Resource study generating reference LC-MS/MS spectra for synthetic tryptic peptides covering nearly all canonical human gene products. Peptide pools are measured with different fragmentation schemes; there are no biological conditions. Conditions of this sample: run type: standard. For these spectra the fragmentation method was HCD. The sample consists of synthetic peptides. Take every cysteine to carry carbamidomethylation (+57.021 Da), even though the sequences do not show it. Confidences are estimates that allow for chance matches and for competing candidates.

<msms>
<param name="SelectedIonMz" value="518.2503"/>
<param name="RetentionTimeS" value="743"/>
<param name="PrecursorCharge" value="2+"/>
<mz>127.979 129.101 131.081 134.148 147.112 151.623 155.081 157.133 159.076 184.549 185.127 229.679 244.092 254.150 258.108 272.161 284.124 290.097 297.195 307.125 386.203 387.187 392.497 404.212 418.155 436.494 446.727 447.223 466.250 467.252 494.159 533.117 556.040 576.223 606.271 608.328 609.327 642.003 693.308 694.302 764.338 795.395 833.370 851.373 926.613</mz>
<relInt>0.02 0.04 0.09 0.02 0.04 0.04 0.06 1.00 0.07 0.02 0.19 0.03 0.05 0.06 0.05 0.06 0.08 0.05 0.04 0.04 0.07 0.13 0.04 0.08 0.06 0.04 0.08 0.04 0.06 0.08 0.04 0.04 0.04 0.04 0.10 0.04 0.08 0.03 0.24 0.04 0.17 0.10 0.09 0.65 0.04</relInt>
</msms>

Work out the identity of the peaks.
a2 (157.133); y8 (851.373); y6 (693.308); b2 (185.127); y7 (764.338); y3-NH3 (387.187); y5 (606.271); y8-H2O (833.370); internal-SA-CO (131.081); y3 (404.212); internal-SA (159.076); y3-H2O (386.203); b3 (272.161); b3-H2O (254.150); internal-SSDQ (418.155); internal-DQ (244.092); internal-SSD (290.097); internal-QE (258.108); y1 (147.112); y1-H2O (129.101)

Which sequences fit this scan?
1. AISASSDQEK (0.99)

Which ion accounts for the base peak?
You are looking at a2 at m/z 157.133, which corresponds to the first 2 residues (AI), charge 1+, minus CO.

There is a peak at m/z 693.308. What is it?
The peak at m/z 693.308 is the ion y6, which here means the last 6 residues (SSDQEK), charge 1+.